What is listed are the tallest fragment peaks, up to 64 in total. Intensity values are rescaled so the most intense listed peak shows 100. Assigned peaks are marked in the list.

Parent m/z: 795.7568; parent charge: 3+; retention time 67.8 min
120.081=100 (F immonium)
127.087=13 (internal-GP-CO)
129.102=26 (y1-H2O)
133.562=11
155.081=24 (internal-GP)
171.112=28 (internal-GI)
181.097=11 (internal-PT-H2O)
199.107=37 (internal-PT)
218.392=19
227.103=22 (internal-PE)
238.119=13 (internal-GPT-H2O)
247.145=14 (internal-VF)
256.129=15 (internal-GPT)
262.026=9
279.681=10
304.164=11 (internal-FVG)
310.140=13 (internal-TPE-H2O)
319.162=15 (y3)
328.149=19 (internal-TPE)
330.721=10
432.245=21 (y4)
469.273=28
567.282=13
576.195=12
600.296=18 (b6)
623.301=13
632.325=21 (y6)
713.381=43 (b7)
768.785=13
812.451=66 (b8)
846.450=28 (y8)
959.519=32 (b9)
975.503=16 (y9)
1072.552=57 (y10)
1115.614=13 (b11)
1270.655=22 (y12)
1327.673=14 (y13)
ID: KVEN[Deamidated]AGIVFVGPTPETIEALGDK
Match probability: 0.90
Formula: C107H173N25O36
Monoisotopic mass: 2384.2475 Da
Precursor error: +0.4 ppm
Share of listed intensity explained: 84%
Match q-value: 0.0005
Species: Aspergillus fumigatus
Precursor neutral mass: 2384.249 Da
Order taken from the database: K1-G6, P12-T13, T16-I17, E18-A19, G21-K23

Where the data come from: Species of origin: Aspergillus fumigatus CEA10. Sample conditions: strain: CEA10; extract: SDS buffer extract. The digestion used trypsin. The measurements were made on Q Exactive HF.